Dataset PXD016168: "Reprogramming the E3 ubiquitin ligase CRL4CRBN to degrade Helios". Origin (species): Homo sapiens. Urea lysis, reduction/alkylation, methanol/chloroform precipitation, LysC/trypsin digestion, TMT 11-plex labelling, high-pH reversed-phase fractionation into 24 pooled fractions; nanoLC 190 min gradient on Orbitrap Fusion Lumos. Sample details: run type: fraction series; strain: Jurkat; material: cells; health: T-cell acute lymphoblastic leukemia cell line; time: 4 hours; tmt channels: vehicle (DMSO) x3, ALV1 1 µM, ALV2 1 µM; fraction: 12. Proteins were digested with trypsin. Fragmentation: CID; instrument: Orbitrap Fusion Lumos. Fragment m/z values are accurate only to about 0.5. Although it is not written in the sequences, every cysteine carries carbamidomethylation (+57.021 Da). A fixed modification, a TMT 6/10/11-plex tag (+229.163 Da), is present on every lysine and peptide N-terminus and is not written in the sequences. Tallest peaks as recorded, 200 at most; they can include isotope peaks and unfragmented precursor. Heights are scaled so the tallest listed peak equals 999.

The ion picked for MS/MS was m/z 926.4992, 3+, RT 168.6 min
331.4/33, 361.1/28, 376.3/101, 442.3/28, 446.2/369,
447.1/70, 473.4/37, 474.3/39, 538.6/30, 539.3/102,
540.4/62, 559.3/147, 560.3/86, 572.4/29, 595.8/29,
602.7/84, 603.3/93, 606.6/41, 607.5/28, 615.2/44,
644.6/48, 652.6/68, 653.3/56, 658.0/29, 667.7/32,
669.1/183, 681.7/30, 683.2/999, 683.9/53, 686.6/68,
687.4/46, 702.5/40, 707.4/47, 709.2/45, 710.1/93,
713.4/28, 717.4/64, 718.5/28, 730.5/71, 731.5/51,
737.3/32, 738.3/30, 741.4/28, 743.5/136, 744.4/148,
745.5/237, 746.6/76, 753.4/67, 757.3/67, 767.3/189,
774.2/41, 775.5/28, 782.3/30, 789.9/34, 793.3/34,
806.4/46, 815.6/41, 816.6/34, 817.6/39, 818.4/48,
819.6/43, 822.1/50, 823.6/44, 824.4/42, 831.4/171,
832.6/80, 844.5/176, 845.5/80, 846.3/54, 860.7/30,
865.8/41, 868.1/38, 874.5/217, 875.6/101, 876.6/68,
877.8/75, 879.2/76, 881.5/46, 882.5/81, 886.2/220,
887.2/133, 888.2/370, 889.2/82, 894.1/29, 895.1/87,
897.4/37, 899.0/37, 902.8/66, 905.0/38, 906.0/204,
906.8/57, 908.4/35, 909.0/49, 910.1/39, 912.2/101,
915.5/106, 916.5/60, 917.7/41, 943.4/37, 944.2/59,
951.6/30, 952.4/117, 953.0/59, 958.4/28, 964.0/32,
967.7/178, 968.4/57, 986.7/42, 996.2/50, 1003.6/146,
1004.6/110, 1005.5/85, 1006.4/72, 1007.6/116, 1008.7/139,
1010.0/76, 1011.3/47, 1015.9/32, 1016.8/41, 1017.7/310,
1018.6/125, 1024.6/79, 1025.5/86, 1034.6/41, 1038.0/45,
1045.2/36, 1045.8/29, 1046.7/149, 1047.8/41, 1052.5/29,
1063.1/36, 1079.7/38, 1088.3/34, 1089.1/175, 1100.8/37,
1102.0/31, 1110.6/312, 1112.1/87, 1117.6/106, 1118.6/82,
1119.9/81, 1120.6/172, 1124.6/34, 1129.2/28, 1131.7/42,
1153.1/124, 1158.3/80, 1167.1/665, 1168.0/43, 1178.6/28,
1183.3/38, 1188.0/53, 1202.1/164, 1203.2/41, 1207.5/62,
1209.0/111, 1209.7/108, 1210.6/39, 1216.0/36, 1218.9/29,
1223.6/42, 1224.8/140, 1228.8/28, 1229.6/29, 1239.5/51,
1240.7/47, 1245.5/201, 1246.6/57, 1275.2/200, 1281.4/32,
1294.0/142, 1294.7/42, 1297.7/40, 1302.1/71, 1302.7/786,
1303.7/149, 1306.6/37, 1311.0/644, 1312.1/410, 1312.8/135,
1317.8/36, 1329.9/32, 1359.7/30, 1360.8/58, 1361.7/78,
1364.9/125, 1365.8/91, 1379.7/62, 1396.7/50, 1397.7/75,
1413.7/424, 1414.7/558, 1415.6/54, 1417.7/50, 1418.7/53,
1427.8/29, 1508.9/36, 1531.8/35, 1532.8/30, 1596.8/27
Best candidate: TDLWVYKPAQNSWQQLADR (prob. 99%)
Monoisotopic mass: 2776.4702 Da
Precursor mass error: +2.0 ppm
Bonds covered: 11 of 18
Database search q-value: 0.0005
Precursor neutral mass: 2776.476 Da
Peak assignments: y4 474.3, y6 730.5, y8 1003.6, y9 1117.6, y10 1245.5, y12 1413.7, y13^2+ 886.2, y14^2+ 967.7, y17^2+ 1167.1, b2 446.2, b4 745.5, b5 844.5, b6 1007.6, b7 1364.9, b7^2+ 683.2, b9^2+ 767.3, b10^2+ 831.4, b11^2+ 888.2, b14^2+ 1089.1, b15^2+ 1153.1, b3 or y9^2+ 559.3, b2 isotope 447.1, b4 isotope 746.6, b5 isotope 845.5, y8 isotope 1004.6, y9 isotope 1118.6, y10 isotope 1246.6, b7 isotope 1365.8